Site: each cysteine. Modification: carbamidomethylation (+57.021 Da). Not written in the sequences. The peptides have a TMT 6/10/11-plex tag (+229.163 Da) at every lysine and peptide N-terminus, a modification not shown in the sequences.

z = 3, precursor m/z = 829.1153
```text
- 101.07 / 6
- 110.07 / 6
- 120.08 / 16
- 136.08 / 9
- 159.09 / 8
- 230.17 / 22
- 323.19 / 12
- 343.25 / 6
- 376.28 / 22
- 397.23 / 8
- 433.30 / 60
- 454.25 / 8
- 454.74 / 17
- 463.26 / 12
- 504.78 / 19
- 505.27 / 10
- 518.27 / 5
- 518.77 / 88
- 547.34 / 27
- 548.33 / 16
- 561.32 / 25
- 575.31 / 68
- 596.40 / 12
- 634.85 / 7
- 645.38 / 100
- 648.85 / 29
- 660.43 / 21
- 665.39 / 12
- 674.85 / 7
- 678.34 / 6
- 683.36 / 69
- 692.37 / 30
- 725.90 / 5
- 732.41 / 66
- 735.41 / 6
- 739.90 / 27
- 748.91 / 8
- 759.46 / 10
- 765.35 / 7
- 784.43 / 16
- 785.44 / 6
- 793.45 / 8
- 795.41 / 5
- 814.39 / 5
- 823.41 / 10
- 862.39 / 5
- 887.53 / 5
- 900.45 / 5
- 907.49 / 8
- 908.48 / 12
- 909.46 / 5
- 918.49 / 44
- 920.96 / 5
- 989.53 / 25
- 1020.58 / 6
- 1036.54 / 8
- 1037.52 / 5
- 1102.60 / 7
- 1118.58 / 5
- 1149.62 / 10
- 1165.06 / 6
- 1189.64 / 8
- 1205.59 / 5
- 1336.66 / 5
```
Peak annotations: 101.07 Imm-Q, 110.07 Imm-H, 120.08 Imm-F, 159.09 Imm-W, 230.17 cleaved tag, 323.19 y4²⁺, 343.25 b1, 376.28 y1, 397.23 b5²⁺, 433.30 y2, 454.74 b6²⁺, 518.77 b7²⁺, 548.33 y3, 575.31 b8²⁺, 645.38 y4, 648.85 b9²⁺, 665.39 b4, 683.36 b10-H2O²⁺, 692.37 b10²⁺, 732.41 y5, 739.90 b11-H2O²⁺, 748.91 b11²⁺, 784.43 b12²⁺, 793.45 b5, 908.48 b6, 918.49 y6, 989.53 y7, 1036.54 b7, 1149.62 b8, 1189.64 y9
Rank 1: LQGHQDQIFSLAWSPDGK - 0.99
Formula: C107[13C]8H175N27[15N]2O32
Mass error: +3.0 ppm
Cleavages seen: 15 of 17
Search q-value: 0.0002

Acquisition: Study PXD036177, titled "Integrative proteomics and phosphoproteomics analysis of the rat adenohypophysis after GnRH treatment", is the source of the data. The sample analysed here came from Rattus norvegicus. Peptides were produced with trypsin as the protease. The peptide ions were fragmented by HCD; the mass spectrometer was Q Exactive HF.